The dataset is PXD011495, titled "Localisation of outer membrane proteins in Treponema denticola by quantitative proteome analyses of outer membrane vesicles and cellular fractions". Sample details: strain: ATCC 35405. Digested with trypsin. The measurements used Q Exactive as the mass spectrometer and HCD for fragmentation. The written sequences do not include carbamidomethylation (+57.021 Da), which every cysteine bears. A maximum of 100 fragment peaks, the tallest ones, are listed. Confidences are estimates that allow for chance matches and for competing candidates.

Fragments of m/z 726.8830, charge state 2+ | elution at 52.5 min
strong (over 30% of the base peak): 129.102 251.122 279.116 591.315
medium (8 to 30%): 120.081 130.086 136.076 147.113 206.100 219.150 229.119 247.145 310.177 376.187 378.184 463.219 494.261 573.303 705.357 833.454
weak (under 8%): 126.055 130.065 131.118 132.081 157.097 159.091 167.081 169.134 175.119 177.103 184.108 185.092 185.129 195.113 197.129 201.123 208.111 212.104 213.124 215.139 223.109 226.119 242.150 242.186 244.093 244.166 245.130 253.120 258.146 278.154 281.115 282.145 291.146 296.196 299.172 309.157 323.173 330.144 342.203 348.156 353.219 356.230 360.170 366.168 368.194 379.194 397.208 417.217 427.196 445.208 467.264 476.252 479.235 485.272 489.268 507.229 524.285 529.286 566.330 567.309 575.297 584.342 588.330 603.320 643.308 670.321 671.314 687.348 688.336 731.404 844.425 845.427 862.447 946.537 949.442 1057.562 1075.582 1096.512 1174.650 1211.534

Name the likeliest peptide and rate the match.
MFVEIKNPPSYK
Assignment confidence: 99%
Other candidates: none

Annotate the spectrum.
  120.081 Imm-F
  129.102 y1-H2O
  130.086 y1-NH3
  136.076 Imm-Y
  147.113 y1
  157.097 int PS-CO
  167.081 int PS-H2O
  184.108 int NP-CO
  185.092 int PS
  195.113 int PP
  201.123 int VE-CO
  212.104 int NP
  219.150 int FV-CO
  229.119 int VE
  242.186 int IK
  247.145 int FV
  251.122 a2
  279.116 b2
  282.145 int PPS
  309.157 int NPP
  310.177 y2
  330.144 int PSY-H2O
  342.203 int VEI
  348.156 int PSY
  356.230 int IKN
  376.187 int FVE
  378.184 b3
  379.194 y3-H2O
  397.208 y3
  445.208 int PPSY
  476.252 y4-H2O
  479.235 a4
  485.272 int EIKN
  489.268 int FVEI
  494.261 y4
  507.229 b4
  529.286 y9-H2O^2+
  573.303 y5-H2O
  591.315 y5
  687.348 y6-H2O
  688.336 y6-NH3
  705.357 y6
  833.454 y7
  845.427 b7-NH3
  862.447 b7
  946.537 y8
  1057.562 y9-H2O
  1075.582 y9
  1174.650 y10

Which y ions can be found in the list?
y1, y2, y3, y4, y5, y6, y7, y8, y9 and y10.

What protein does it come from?
Uncharacterized protein TP-0789 domain-containing protein (TDE_0468, Q73QH5), residues 73 to 84.

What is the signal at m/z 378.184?
Ion b3 is the peak at m/z 378.184: the first 3 residues (MFV), charge 1+.

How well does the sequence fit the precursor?
The calculated value is m/z 726.8814, and the resulting error is +2.2 ppm.